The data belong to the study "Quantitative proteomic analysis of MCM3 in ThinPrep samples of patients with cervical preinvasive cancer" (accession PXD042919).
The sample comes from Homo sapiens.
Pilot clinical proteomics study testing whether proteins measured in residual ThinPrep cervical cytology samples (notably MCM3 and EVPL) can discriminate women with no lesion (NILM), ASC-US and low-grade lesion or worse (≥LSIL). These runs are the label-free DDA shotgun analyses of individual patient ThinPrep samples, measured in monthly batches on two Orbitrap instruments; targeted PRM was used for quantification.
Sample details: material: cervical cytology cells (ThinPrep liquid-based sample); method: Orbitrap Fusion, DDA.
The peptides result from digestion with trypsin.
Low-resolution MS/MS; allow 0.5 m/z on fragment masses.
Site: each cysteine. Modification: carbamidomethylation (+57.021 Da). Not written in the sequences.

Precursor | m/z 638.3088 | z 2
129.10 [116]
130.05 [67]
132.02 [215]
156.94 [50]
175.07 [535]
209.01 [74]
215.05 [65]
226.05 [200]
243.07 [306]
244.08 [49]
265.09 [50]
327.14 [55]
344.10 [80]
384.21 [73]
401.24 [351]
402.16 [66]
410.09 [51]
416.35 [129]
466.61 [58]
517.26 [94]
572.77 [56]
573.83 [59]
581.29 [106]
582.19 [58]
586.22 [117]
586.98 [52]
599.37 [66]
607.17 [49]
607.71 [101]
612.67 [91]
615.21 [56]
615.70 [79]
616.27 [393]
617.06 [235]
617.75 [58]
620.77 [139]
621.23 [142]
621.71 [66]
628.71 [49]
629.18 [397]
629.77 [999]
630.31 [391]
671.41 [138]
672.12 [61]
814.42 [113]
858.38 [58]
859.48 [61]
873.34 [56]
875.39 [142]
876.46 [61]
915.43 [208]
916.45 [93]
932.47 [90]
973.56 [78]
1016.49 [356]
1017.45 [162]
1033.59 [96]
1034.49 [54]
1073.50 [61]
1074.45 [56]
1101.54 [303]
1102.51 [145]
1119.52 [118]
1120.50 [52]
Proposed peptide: NQTTE(me)MRPER (0.85); NQTTEMR(me)PER (0.05)
Localization is not certain.
Chemical formula: C50H86N18O19S | Theoretical neutral mass: 1274.6037 Da | Mass error: -0.5 ppm | Intensity explained: 57% | Bonds covered: 6 of 9 | Source protein: Cornulin (CRNN, Q9UBG3) | Position in protein: 201-210 | Organism: Homo sapiens | Order not fixed by the main ion series: E5-R7, P8-E9
Peak labels, taking the likeliest candidate: 175.07 = y1, 215.05 = a2, 226.05 = b2-NH3, 243.07 = b2, 327.14 = b3-NH3, 344.10 = b3, 384.21 = y3-NH3, 401.24 = y3, 402.16 = y3 13C, 416.35 = y6^2+, 517.26 = y8^2+, 581.29 = y9^2+, 629.77 = p-H2O^2+, 671.41 = y5-NH3, 814.42 = y6-NH3, 858.38 = b7-NH3, 875.39 = b7, 876.46 = b7 13C, 915.43 = y7-NH3, 916.45 = y7-NH3 13C, 932.47 = y7, 1016.49 = y8-NH3, 1017.45 = y8-NH3 13C, 1033.59 = y8, 1034.49 = y8 13C, 1073.50 = a9, 1101.54 = b9, 1102.51 = b9 13C